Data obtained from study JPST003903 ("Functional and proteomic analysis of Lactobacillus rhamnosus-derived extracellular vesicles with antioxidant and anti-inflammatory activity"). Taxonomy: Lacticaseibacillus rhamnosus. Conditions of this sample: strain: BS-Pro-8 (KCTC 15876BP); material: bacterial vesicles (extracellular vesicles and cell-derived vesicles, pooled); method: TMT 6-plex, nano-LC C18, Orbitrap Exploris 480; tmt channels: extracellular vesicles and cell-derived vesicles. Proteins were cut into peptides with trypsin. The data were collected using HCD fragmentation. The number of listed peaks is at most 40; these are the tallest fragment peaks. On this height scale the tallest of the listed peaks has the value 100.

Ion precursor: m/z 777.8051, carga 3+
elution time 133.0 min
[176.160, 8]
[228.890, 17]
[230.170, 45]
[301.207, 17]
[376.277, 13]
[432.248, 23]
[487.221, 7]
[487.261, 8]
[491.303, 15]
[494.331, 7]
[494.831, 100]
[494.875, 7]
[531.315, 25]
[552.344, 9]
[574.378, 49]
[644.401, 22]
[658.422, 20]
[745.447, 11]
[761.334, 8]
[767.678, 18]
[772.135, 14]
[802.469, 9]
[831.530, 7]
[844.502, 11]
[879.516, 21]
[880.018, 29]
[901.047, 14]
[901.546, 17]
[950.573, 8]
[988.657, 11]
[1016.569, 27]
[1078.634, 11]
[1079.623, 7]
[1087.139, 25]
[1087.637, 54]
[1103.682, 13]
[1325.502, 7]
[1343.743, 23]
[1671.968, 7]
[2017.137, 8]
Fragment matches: {"y1": 376.277, "y3": 574.378, "y5": 988.657, "y5 2+": 494.831, "y6": 1103.682, "y6 2+": 552.344, "y8 2+": 658.422, "y12 2+": 844.502, "y13 2+": 901.047, "y14 2+": 950.573, "b1": 301.207, "b2": 432.248, "b3": 531.315, "b4": 644.401, "b5": 745.447, "b6": 802.469, "b7": 901.546, "b8": 1016.569, "b11": 1343.743, "b13 2+": 879.516, "p-NH3 3+": 772.135, "intact tag": 230.170, "b13 2+ isotope": 880.018}
Potential peptides:
#1 [TMT6plex]-AMVLTGVDLVDGK[TMT6plex]PTK[TMT6plex] [99%]
Molecular formula: C96[13C]12H186N21[15N]3O29S | Monoisotopic mass: 2330.3852 Da | Matched intensity: 71% | Backbone bonds with an ion: 12 of 15 | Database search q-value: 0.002 | Precursor neutral mass: 2330.393 Da | Specificity: one end was not made by the enzyme | Order taken from the database: L9-V10, G12-K13, P14-T15